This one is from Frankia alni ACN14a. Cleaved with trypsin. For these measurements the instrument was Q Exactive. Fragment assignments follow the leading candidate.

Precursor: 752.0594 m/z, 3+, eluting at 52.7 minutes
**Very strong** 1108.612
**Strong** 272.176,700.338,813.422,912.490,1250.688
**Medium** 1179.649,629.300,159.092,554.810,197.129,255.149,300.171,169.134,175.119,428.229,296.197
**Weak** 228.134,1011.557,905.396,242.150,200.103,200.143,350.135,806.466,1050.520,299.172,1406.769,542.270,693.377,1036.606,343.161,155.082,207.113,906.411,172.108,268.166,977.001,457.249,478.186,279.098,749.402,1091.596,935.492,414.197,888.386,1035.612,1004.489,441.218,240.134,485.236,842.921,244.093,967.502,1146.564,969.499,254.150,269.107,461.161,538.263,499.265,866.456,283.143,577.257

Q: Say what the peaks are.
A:
175.119: y(1)
441.218: y(3)
542.270: y(4)
629.300: y(5)
700.338: y(6)
813.422: y(7)
912.490: y(8)
1011.557: y(9)
1108.612: y(10)
554.810: y(10)^2
1179.649: y(11)
1250.688: y(12)
1406.769: y(14)
300.171: b(2)
428.229: b(3)
499.265: b(4)
1004.489: b(9)
1146.564: b(11)
969.499: y(19)-NH3^2
888.386: b(8)-NH3
967.502: b(19)-NH3^2
272.176: a(2)
169.134: PV-CO internal
172.108: QA-CO internal
197.129: PV internal
200.103: QA internal
228.134: AGV internal
240.134: AAP internal
242.150: LQ internal
244.093: DAG internal
268.166: APV internal
279.098: YD internal
296.197: PVV internal
299.172: AGVA internal
343.161: DAGV internal
350.135: AYD internal
159.092: imm. W

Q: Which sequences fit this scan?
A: WLQAYDAGVAAPVVLASTHER - firm

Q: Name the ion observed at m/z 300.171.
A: At m/z 300.171: b(2), corresponding to the first 2 residues (WL), charge 1+.

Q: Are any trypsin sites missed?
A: The peptide contains none.

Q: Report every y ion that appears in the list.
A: y1, y3, y4, y5, y6, y7, y8, y9, y10, y11, y12 and y14.